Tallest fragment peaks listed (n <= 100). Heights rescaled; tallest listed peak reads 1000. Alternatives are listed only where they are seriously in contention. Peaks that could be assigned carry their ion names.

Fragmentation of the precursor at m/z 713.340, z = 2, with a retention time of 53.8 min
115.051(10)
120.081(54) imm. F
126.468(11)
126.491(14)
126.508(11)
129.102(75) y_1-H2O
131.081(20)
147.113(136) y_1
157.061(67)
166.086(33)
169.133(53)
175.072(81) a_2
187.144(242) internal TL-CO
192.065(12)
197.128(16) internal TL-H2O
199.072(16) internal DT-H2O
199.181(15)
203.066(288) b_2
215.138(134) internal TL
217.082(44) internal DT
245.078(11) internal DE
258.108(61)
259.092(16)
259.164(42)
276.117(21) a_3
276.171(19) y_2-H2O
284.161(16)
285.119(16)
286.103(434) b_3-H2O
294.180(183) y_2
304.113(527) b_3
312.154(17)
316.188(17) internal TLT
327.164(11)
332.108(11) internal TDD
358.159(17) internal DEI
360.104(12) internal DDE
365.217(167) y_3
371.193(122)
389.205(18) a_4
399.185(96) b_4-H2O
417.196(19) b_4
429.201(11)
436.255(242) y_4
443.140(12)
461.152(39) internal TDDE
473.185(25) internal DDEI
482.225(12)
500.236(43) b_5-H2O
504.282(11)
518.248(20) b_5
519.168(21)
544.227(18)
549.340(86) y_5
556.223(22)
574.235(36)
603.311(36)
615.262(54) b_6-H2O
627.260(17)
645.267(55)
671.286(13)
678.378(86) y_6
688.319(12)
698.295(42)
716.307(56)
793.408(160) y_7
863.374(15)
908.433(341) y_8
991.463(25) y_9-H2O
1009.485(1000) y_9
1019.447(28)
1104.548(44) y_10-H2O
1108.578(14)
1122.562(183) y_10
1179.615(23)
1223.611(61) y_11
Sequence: SDTLTDDEIAAFK
Assignment confidence: very strong, 99%
Matched intensity: 83%
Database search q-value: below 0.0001
Taxon: Sordaria macrospora
Stretches of unproven order: S1-D2

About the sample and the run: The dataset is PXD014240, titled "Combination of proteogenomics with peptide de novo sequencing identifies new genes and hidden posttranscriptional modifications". Derived from Sordaria macrospora. Sample details: strain: R19027 (wild type); genotype: wild type; genome: PRJNA391581; material: mycelium; time: 7 days; medium: BMM liquid medium; method: trypsin digestion, pH 8. The digest was prepared with trypsin.